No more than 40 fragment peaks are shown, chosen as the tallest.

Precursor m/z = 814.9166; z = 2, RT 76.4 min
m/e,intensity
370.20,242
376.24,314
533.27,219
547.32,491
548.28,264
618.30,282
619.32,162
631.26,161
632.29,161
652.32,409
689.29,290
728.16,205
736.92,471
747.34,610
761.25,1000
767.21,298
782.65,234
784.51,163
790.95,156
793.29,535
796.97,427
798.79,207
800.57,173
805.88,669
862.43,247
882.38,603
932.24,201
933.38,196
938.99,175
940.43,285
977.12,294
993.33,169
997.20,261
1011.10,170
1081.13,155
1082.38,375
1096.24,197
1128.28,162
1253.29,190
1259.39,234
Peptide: (tmt)-ASLMN(deam)DDFEK(tmt) (near certain)
Molecular formula: C65[13C]8H115N13[15N]2O24S; Mass error: +1.1 ppm; Cleavages seen: 5 of 9; Protein match: Protein kinase C and casein kinase substrate in neurons protein 2 (PACSIN2, Q9UNF0); Location: 102-111; Species: Homo sapiens; Order not fixed by the main ion series: A1-M4, F8-E9
Peaks accounted for: y1 (376.24), y3 (652.32), y4 (767.21), y5 (882.38), b4 (632.29), b5 (747.34), b6 (862.43), b2-H2O (370.20), p-H2O++ (805.88)

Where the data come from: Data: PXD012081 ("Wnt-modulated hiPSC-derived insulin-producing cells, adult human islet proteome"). The sample under study is from Homo sapiens. Conditions of this sample: run type: fraction series; material: hiPSC-derived pancreatic endocrine cells and adult pancreatic islets (mixed in TMT pool); extract: basic pH reversed-phase peptide fraction. Digest: trypsin. For these measurements the instrument was Orbitrap Fusion and fragmentation was done by CID. Fragment masses are of low resolution, good to about 0.5 m/z.